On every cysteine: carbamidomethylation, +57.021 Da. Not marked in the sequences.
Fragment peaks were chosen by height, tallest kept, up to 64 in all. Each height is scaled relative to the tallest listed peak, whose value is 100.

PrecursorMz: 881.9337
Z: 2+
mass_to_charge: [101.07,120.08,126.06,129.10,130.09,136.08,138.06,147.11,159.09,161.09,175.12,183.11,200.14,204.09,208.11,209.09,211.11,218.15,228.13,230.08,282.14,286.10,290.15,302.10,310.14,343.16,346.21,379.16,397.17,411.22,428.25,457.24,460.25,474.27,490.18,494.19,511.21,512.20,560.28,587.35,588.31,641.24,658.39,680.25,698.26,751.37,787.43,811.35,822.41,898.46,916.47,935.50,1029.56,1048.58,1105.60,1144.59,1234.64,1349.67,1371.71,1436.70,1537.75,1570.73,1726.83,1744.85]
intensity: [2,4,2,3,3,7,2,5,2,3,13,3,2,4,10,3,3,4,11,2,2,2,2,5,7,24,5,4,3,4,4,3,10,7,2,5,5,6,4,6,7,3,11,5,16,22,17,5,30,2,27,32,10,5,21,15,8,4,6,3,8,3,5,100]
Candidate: QPTSDEGLLAYQGLDR, probability 99%
PTMs: none
Molecular formula: C75H119N21O28
Monoisotopic mass: 1761.8533 Da
Share of listed intensity explained: 43%
Backbone bonds with an ion: 13 of 15
Source protein: Acetyl-CoA carboxylase 1 (LOC107784654, A0AC58SC23)
Measured neutral mass: 1761.853 Da
Stretches of unproven order: Q1-P2, G13-L14
Peak identities: 935.50 -> y8, 822.41 -> y7, 751.37 -> y6, 1105.60 -> y10, 698.26 -> b7-NH3, 175.12 -> y1, 208.11 -> b2-H2O, 460.25 -> y4, 1234.64 -> y11, 1537.75 -> y14, 310.14 -> b3-NH3, 588.31 -> y5, 136.08 -> immonium Y, 512.20 -> b5-NH3, 511.21 -> b5-H2O, 811.35 -> b8-NH3, 302.10 -> int(DEG), 1048.58 -> y9, 1349.67 -> y12, 641.24 -> b6-NH3, 1570.73 -> b15-H2O, 1436.70 -> y13, 209.09 -> b2-NH3, 397.17 -> b4-NH3, 290.15 -> y2, 101.07 -> a1

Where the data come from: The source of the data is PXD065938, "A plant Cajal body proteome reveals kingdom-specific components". Organism of origin: Nicotiana benthamiana. Experimental condition: material: leaf; extract: streptavidin-enriched biotinylated proteins; treatment: biotin labelling; method: Q Exactive HF, top7; pooled peak list. The peptides result from digestion with trypsin. These are deconvoluted peaks, so an ion of higher charge, the precursor included, can appear at its 1+ m/z.